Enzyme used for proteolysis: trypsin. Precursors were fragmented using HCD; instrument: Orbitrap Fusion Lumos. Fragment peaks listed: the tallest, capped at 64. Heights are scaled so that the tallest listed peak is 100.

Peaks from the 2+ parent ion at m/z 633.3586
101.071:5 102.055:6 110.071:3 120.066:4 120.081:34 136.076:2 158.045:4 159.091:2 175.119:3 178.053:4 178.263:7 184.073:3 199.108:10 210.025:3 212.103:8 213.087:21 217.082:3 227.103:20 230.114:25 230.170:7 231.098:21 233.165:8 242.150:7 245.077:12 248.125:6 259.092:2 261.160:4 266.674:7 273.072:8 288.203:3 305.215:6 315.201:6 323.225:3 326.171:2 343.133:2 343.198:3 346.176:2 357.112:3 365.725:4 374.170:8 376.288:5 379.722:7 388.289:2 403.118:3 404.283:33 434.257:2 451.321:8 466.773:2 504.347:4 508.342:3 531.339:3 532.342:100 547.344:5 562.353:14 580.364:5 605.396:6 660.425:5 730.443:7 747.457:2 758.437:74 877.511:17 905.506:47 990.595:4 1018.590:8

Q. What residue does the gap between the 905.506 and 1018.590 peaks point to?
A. Spacing 113.084 -> leucine or isoleucine (L/I), residue mass 113.084.

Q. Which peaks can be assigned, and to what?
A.
120.066,y1 +T
248.125,y2 +Q
404.283,b1 +[TMTpro]-V
532.342,b2 +Q
758.437,b4 +PE
905.506,b5 +F
1018.590,b6 +L
102.055,y1-H2O
230.114,y2-H2O
231.098,y2-NH3
343.198,y3-H2O
376.288,a1
504.347,a2
730.443,a4
877.511,a5
990.595,a6
199.108,int(PE-CO)
227.103,int(PE)
233.165,int(FL-CO)
242.150,int(LQ)
261.160,int(FL)
374.170,int(PEF)
101.071,imm(Q)
120.081,imm(F)
305.215,tag ion

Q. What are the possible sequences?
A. [TMTpro]-VQPEFLQT, almost certain

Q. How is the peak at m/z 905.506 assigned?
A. That peak, m/z 905.506, is b5: the first 5 residues (VQPEF), charge 1+.